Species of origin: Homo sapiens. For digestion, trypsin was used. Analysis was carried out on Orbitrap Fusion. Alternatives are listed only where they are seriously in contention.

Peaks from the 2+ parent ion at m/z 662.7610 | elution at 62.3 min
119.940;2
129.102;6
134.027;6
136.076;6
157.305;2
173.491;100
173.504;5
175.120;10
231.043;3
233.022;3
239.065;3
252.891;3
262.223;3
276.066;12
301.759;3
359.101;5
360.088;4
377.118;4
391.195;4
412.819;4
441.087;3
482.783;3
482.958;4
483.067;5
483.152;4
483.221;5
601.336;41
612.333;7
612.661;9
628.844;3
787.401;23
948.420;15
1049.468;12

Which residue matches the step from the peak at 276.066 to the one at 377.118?
The separation is 101.052, consistent with threonine (T) at residue mass 101.048.

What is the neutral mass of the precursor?
By the relation M = (m/z − 1.00728) × 2, M is 1323.507 Da.

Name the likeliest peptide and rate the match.
C[+58.0055]NTC[+58.0055]GEPITDR
Assignment confidence: 99%

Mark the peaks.
601.34 y5; 787.40 y7; 948.42 y8; 276.07 b2; 1049.47 y9; 175.12 y1; 134.03 a1; 359.10 b3-H2O; 391.20 y3; 377.12 b3; 360.09 b3-NH3

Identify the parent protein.
Zyxin (ZYX, Q15942), residues 444 to 454.

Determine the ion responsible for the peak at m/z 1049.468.
m/z 1049.468 is labelled y9, which refers to the last 9 residues (TCGEPITDR), charge 1+.

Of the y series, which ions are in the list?
y1, y3, y5, y7, y8 and y9.